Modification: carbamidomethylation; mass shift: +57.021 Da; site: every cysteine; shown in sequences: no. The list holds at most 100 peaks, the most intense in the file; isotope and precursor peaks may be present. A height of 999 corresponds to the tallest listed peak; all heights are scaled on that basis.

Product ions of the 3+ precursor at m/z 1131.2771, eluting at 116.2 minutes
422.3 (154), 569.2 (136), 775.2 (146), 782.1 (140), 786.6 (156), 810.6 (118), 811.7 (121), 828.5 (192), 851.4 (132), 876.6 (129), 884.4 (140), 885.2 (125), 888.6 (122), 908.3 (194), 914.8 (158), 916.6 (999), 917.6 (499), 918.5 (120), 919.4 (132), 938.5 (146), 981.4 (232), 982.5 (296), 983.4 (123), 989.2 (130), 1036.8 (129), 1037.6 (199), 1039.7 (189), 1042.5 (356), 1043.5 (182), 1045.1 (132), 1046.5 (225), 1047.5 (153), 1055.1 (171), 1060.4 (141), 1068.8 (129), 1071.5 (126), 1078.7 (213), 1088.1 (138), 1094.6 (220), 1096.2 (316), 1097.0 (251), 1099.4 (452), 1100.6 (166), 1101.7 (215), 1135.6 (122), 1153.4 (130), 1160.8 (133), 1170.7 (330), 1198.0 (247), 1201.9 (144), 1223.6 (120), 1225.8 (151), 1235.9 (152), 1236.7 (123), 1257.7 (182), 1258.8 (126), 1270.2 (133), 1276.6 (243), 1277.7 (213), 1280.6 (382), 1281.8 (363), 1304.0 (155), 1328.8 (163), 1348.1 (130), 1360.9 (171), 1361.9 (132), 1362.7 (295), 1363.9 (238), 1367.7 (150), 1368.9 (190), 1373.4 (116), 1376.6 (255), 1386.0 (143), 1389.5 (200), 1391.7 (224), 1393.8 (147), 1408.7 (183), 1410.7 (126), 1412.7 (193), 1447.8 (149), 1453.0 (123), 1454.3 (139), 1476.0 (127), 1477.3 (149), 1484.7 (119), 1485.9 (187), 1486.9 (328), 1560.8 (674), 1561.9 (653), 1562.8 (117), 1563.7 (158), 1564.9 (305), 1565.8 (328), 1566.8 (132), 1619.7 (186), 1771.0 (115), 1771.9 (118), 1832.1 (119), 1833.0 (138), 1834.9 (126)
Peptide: GSLGATGEIK(+8.01)GPTVGGGLPGIGVQGLEGNLQM(+15.99)PGIK(+8.01) (prob. 0.90)
Chemical formula: C134[13C]12H247N37[15N]4O48S; Matched intensity: 32%; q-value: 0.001; Neutral mass: 3390.809 Da
Fragment ions: y4 at 422.3; y5 at 569.2; y7 at 810.6; b21^2+ at 914.8; y18^2+ at 916.6; y9 at 981.4; y11 at 1223.6; b28-H2O^2+ at 1225.8; y26^2+ at 1235.9; b14 at 1276.6; b14 isotope at 1277.7; y12 at 1280.6; y12 isotope at 1281.8; y27^2+ at 1304.0; b30^2+ at 1348.1; y13 at 1408.7; b17 at 1447.8; b32^2+ at 1485.9; b18 at 1560.8; b18 isotope at 1561.9; y15 at 1564.9; y15 isotope at 1565.8; y18 at 1832.1; y18 isotope at 1833.0

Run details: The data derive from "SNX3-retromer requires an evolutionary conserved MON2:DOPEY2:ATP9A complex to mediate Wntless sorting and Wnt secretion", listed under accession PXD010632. Source species: Homo sapiens. The sample: strain: RPE-1; material: cell lysate; extract: GFP nanotrap immunoprecipitation; silac channels: GFP (light), GFP-SNX3 (medium), GFP-SNX12 (heavy). Peptides were generated by digestion with trypsin. The spectra come from LTQ Orbitrap Velos, and fragmentation was by CID. The fragment scans are low resolution (about ±0.5 m/z).